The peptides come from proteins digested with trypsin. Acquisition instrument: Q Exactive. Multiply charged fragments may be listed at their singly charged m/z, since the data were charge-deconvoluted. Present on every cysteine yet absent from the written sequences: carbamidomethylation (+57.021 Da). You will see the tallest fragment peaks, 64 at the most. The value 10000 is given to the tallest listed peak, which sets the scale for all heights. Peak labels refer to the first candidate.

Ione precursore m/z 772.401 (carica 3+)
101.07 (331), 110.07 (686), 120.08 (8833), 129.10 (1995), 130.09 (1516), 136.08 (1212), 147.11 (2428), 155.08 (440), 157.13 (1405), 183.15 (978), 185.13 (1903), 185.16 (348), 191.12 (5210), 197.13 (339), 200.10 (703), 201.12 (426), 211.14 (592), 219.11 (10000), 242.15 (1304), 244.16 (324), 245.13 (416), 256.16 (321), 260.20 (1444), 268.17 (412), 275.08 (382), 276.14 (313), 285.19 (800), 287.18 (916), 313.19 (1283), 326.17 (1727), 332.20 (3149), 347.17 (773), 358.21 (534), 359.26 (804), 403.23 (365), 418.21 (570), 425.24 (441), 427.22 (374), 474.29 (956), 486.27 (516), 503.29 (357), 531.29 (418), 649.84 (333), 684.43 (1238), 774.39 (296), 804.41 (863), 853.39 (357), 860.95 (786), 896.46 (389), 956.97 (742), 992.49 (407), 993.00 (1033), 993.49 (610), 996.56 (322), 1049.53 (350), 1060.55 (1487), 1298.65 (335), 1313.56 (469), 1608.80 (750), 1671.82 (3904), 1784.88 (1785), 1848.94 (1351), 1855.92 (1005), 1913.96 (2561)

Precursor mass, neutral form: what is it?
Neutral mass: 2314.181 Da; formula: (m/z − 1.00728) × 3.

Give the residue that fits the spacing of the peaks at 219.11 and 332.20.
Gap 113.09: leucine or isoleucine (L/I), residue mass 113.08.

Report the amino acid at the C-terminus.
Residue: lysine (K).

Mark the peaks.
110.07 [imm(H)], 120.08 [imm(F)], 129.10 [y1-H2O], 130.09 [y1-NH3], 147.11 [y1], 157.13 [int AL-CO], 183.15 [int PI-CO], 185.13 [int AL], 191.12 [a2], 200.10 [int AGA], 201.12 [int VT], 211.14 [int PI], 219.11 [b2], 242.15 [int LAG], 256.16 [int ALA], 260.20 [y2], 275.08 [int GCG], 285.19 [y5-H2O²⁺], 313.19 [int ALAG], 326.17 [int PID], 332.20 [b3], 359.26 [y3], 403.23 [b4], 425.24 [int PIDV], 427.22 [int TPID], 474.29 [y4], 503.29 [a6], 531.29 [b6], 649.84 [y12²⁺], 684.43 [y6], 956.97 [y19²⁺], 992.49 [y20²⁺], 1060.55 [y10], 1298.65 [y12], 1671.82 [y16], 1784.88 [y17], 1855.92 [y18]

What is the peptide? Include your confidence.
FALAGAIGCGVTHGSMTPIDVIK
Estimated probability: 0.99

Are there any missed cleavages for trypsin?
Missed cleavages: none.